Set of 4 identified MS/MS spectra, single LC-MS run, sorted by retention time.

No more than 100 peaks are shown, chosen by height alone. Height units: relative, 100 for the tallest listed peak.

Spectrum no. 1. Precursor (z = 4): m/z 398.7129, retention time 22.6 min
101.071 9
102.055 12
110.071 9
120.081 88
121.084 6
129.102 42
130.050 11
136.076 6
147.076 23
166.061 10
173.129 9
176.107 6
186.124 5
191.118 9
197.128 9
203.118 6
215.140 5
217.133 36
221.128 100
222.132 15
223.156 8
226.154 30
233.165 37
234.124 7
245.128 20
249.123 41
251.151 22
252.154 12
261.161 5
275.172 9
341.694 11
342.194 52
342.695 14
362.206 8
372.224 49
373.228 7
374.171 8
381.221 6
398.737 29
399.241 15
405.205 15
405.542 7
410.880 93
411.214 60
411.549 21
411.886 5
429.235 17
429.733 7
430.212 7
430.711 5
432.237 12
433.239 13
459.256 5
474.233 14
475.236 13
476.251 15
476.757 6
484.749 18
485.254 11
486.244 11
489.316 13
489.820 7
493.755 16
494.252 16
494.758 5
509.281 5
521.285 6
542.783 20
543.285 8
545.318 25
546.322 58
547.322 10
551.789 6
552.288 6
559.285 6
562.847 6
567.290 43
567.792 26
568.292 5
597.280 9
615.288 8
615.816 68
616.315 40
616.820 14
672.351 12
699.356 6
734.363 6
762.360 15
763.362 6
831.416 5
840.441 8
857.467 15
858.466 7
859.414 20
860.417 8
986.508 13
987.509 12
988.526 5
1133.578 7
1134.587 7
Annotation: 101.071 is Imm-Q; 102.055 is Imm-E; 110.071 is Imm-H; 120.081 is Imm-F; 121.084 is Imm-F+i; 130.050 is y1-NH3; 136.076 is Imm-Y; 147.076 is y1; 186.124 is int GK; 217.133 is int PF-CO; 221.128 is a2; 222.132 is a2+i; 226.154 is int PK; 233.165 is int FI-CO; 245.128 is int PF; 249.123 is b2; 261.161 is int FI; 275.172 is y2; 362.206 is b3; 372.224 is y3; 373.228 is y3+i; 374.171 is int PFE; 410.880 is y10^3; 411.214 is y10^3+i; 411.549 is y10^3+2i; 411.886 is y10^3+3i; 429.235 is y7^2; 429.733 is y7^2+i; 459.256 is b4; 484.749 is y8-H2O^2; 485.254 is y8-H2O^2+i; 486.244 is int GKHY; 493.755 is y8^2; 494.252 is y8^2+i; 494.758 is y8^2+2i; 559.285 is int PFEGK; 567.290 is y9^2; 567.792 is y9^2+i; 568.292 is y9^2+2i; 615.816 is y10^2; 616.315 is y10^2+i; 616.820 is y10^2+2i; 672.351 is y5; 840.441 is y7-NH3; 857.467 is y7; 858.466 is y7+i; 986.508 is y8; 987.509 is y8+i; 1133.578 is y9; 1134.587 is y9+i
Match: TFIPFEGKHYPKQ (95%)
Modifications: none; Neutral mass: 1590.822 Da

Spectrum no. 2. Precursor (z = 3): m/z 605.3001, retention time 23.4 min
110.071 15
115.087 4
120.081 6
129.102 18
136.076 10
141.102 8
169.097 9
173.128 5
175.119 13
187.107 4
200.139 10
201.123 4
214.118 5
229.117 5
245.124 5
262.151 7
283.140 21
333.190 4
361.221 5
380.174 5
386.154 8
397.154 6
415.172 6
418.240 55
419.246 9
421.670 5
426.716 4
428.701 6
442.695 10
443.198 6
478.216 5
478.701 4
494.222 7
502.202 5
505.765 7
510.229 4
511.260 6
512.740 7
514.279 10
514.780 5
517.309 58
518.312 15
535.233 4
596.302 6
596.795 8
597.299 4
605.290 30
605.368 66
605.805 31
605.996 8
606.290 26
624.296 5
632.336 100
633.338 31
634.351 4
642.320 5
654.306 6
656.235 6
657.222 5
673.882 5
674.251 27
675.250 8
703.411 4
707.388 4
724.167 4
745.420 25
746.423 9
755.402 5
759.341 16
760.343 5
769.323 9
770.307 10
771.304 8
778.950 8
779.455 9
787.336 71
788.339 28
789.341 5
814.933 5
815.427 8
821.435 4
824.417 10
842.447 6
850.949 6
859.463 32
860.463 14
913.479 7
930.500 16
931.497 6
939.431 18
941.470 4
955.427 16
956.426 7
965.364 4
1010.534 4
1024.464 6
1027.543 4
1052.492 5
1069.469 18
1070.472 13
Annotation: 110.071 is Imm-H; 136.076 is Imm-Y; 141.102 is int PA-CO; 169.097 is int PA; 175.119 is y1; 187.107 is int VS; 201.123 is int DL-CO; 229.117 is int DL; 245.124 is y2-NH3; 262.151 is y2; 283.140 is int PAN; 361.221 is y3; 415.172 is b3; 418.240 is y4; 419.246 is y4+i; 442.695 is b8^2; 443.198 is b8^2+i; 478.216 is b9^2; 502.202 is b4; 505.765 is y10-NH3^2; 514.279 is y10^2; 514.780 is y10^2+i; 517.309 is y5; 518.312 is y5+i; 535.233 is b10^2; 632.336 is y6; 633.338 is y6+i; 657.222 is b6-NH3; 674.251 is b6; 675.250 is b6+i; 745.420 is y7; 746.423 is y7+i; 759.341 is a7; 760.343 is a7+i; 769.323 is b7-H2O; 770.307 is b7-NH3; 771.304 is b7-NH3+i; 787.336 is b7; 788.339 is b7+i; 789.341 is b7+2i; 859.463 is y8; 860.463 is y8+i; 913.479 is y9-NH3; 930.500 is y9; 931.497 is y9+i; 955.427 is b9; 956.426 is b9+i; 1010.534 is y10-NH3; 1027.543 is y10; 1069.469 is b10; 1070.472 is b10+i
Match: YNHSGDLPANIDVGVSR (99%)
Modifications: none; Neutral mass: 1812.878 Da

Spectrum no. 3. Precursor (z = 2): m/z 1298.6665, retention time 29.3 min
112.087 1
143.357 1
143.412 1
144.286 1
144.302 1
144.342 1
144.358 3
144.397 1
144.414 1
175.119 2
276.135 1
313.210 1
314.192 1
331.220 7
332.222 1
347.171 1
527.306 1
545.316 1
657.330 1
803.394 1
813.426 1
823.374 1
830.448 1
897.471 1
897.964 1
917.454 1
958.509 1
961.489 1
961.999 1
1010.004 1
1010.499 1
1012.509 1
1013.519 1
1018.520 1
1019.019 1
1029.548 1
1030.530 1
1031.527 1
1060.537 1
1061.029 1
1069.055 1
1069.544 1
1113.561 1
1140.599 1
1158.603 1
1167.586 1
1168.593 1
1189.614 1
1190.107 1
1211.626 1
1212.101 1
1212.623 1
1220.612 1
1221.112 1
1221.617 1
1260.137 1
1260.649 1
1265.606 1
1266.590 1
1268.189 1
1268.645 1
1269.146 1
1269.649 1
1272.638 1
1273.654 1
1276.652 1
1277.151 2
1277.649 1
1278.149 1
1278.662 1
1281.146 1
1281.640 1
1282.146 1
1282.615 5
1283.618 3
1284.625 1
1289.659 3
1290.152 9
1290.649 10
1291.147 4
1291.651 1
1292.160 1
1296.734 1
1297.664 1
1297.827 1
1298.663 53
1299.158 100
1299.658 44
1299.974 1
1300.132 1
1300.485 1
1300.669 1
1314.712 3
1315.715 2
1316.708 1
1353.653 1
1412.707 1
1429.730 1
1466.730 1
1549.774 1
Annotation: 112.087 is Imm-R-NH3; 175.119 is y1; 276.135 is b3; 313.210 is y2-H2O; 314.192 is y2-NH3; 331.220 is y2; 332.222 is y2+i; 347.171 is b4; 527.306 is y4-H2O; 545.316 is y4; 657.330 is b7-H2O; 803.394 is b8; 813.426 is y7-NH3; 830.448 is y7; 897.471 is y16^2; 917.454 is b9; 958.509 is y8; 961.489 is y17^2; 1010.004 is y18-NH3^2; 1010.499 is y18-NH3^2+i; 1012.509 is b10-H2O; 1013.519 is b10-H2O+i; 1018.520 is y18^2; 1019.019 is y18^2+i; 1029.548 is y9; 1030.530 is b10; 1031.527 is b10+i; 1060.537 is y19-NH3^2; 1069.055 is y19^2; 1113.561 is y10-NH3; 1167.586 is b11; 1168.593 is b11+i; 1189.614 is y22^2; 1190.107 is y22^2+i; 1211.626 is b23^2; 1265.606 is b12-NH3; 1282.615 is b12; 1283.618 is b12+i; 1284.625 is b12+2i; 1289.659 is parent-H2O^2; 1290.152 is parent-NH3^2; 1290.649 is parent-NH3^2+i; 1291.147 is parent-NH3^2+2i; 1291.651 is parent-NH3^2+3i; 1298.663 is parent^2; 1299.158 is parent^2+i; 1299.658 is parent^2+2i; 1314.712 is y12; 1315.715 is y12+i; 1316.708 is y12+2i; 1353.653 is b13; 1412.707 is y13-NH3; 1429.730 is y13; 1466.730 is b14; 1549.774 is b15-H2O
Match: AFGAITNQNIHDALTAQGVEVDRR (99%)
Modifications: none; Neutral mass: 2595.318 Da

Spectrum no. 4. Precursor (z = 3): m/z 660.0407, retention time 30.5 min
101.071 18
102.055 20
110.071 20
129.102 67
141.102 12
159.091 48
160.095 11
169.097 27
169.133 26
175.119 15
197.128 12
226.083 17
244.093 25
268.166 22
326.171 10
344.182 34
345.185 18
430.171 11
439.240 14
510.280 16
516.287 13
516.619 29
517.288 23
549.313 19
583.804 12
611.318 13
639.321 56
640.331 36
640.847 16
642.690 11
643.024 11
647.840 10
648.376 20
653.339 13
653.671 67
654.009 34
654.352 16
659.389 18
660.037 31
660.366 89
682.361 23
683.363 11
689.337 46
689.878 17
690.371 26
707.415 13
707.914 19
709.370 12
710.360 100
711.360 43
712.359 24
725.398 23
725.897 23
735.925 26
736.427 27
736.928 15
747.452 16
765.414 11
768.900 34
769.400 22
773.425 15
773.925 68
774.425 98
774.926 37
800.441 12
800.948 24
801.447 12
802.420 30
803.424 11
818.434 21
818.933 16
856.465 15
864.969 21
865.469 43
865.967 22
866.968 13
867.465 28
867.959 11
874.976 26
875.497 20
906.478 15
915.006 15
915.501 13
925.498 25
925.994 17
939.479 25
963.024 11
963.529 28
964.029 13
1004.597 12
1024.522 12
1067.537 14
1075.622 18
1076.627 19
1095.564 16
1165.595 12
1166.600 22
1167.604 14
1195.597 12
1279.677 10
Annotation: 101.071 is Imm-Q; 102.055 is Imm-E; 110.071 is Imm-H; 159.091 is Imm-W; 160.095 is Imm-W+i; 175.119 is y1; 517.288 is y4; 639.321 is y11-NH3^2; 647.840 is y11^2; 654.352 is parent-NH3^3; 660.037 is parent^3; 689.337 is y6; 768.900 is y13^2; 769.400 is y13^2+i; 802.420 is y7; 803.424 is y7+i; 818.434 is y14^2; 818.933 is y14^2+i; 874.976 is y15^2; 925.498 is y16^2; 925.994 is y16^2+i; 939.479 is y8; 1067.537 is y9; 1195.597 is y10
Match: KTLVLEVQQHIGDGWVR (90%)
Modifications: none; Neutral mass: 1977.100 Da
Apparently also in the isolation window: RGPQAEAPVEEGPQLAEKVVFINR/4 at m/z 659.36, with 439.240 is b4; 510.280 is b5; 549.313 is y4; 710.360 is b7; 747.452 is y6; 906.478 is b9; 1075.622 is y9

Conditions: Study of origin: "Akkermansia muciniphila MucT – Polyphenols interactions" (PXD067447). Sample source (organism): Akkermansia muciniphila ATCC BAA-835. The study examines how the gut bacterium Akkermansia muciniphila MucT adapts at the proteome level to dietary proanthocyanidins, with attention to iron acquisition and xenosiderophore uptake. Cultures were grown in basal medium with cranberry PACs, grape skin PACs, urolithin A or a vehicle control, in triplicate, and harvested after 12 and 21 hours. Experimental condition: strain: MucT (ATCC BAA-835); material: cells; medium: basal medium; treatment: vehicle control; time: 21 h. Cleaved with trypsin. Measured on Orbitrap Exploris 480 (HCD).